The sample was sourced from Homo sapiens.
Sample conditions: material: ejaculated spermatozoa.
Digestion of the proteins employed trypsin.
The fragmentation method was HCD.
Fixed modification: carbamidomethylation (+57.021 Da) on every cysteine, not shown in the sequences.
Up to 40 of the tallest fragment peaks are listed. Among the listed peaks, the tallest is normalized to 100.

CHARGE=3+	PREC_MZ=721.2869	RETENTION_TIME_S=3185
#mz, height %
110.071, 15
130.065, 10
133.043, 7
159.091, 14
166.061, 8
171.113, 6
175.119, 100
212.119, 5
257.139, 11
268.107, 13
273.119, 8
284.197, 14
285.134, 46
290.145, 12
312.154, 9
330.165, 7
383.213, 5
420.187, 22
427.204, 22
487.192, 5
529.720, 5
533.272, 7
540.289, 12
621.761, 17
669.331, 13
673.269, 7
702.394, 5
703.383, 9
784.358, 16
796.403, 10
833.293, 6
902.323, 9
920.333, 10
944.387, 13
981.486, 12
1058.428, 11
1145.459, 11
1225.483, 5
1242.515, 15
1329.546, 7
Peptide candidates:
* FHSDWCSPSNCDEIHDR | 0.99
Modifications: only the fixed ones
Formula: C89H124N28O32S2
Monoisotopic mass: 2160.8378 Da
Precursor error: +0.5 ppm
Matched intensity: 73%
Bond coverage: 14 of 16
Protein: Spermatogenesis-associated protein 6 (SPATA6, Q9NWH7)
Precursor neutral mass: 2160.839 Da
Residues the ladder does not order: F1-H2, S3-D4
Peak identities:
175.119 y_1
290.145 y_2
427.204 y_3
540.289 y_4
669.331 y_5
784.358 y_6
944.387 y_7
1058.428 y_8
529.720 y_8^2
1145.459 y_9
1242.515 y_10
621.761 y_10^2
1329.546 y_11
285.134 b_2
487.192 b_4
673.269 b_5
920.333 b_7
273.119 y_2-NH3
1225.483 y_10-NH3
902.323 b_7-H2O
257.139 a_2
110.071 immonium H
133.043 immonium C(cam)
159.091 immonium W